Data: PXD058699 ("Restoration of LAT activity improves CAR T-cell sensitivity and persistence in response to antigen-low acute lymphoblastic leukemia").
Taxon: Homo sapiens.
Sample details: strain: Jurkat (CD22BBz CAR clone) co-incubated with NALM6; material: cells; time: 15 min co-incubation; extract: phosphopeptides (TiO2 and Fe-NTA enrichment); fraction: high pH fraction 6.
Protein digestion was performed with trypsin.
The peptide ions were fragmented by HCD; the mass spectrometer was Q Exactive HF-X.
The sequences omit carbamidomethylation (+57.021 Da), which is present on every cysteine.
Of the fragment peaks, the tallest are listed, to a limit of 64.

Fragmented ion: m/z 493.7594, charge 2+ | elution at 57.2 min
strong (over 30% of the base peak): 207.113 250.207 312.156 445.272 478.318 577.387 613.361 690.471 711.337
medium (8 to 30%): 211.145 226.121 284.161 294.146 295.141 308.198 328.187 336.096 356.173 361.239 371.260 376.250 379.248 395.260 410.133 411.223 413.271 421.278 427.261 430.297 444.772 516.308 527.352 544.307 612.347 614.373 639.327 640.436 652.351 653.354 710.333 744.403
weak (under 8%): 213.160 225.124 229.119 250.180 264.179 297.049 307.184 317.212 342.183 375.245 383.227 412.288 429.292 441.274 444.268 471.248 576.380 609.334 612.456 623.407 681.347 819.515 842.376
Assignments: y2 = 250.207, b2 = 297.049, b3-H3PO4 = 312.156, internal VVE = 328.187, y3-H2O = 361.239, y3 = 379.248, b3 = 410.133, b4-H3PO4 = 411.223, internal ELVV = 441.274, parent-H3PO4 2+ = 444.772, y4 = 478.318, y5 = 577.387, y6 = 690.471, y7 = 819.515
What it could be:
- S(ph)ELVVEVK(+4) (99%)
Modifications: phosphorylation on S1 and a SILAC label on K8; Calculated monoisotopic mass: 985.5035 Da; Precursor mass error: +0.8 ppm; Matched intensity: 38%; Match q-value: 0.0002; Protein: Cell surface glycoprotein MUC18 (MCAM, P43121); Observed mass: 985.504 Da